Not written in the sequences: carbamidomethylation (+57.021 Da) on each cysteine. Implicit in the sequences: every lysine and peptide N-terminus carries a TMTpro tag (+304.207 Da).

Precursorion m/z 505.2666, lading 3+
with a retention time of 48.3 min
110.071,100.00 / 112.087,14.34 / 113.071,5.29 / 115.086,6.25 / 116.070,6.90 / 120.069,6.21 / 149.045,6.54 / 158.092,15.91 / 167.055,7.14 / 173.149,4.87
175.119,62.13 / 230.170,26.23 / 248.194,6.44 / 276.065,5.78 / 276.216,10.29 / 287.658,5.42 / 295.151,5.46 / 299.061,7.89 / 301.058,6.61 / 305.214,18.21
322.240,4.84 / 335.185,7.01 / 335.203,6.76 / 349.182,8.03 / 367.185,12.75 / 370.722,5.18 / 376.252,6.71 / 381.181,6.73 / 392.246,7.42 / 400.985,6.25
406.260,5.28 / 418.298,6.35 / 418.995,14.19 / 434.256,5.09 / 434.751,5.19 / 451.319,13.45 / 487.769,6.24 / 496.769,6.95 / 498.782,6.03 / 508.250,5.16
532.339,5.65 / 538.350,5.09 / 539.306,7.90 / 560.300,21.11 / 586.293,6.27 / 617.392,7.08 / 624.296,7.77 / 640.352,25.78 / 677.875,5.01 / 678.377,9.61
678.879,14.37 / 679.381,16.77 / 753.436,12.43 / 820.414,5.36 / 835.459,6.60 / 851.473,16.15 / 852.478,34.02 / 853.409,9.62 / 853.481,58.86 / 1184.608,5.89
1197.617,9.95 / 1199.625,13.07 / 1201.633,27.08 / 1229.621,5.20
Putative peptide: M[Oxidation]GDHLTNLHR
Certainty: 0.99
Modified residues: oxidation on M1; Precursor mass error: -0.8 ppm; Explained intensity: 37%; Bond coverage: 5 of 9; Protein: Ferritin light chain (FTL, P02792); Species: Homo sapiens; Neutral mass: 1512.778 Da
Fragment ions: imm(H) (110.071), y1 (175.119), y5 (640.352), b3-64 (560.300), whole tag (305.214), y1-17 (158.092), imm(R-17) (112.087), y6 (753.436), y4 (539.306), b3 (624.296), b4^2+ (381.181), b8-18 (1184.608), y2-17 (295.151)

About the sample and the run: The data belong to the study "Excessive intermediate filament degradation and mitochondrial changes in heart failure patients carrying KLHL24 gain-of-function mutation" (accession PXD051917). The sample was prepared from Homo sapiens. Digest: trypsin. Instrument: Orbitrap Exploris 480, HCD.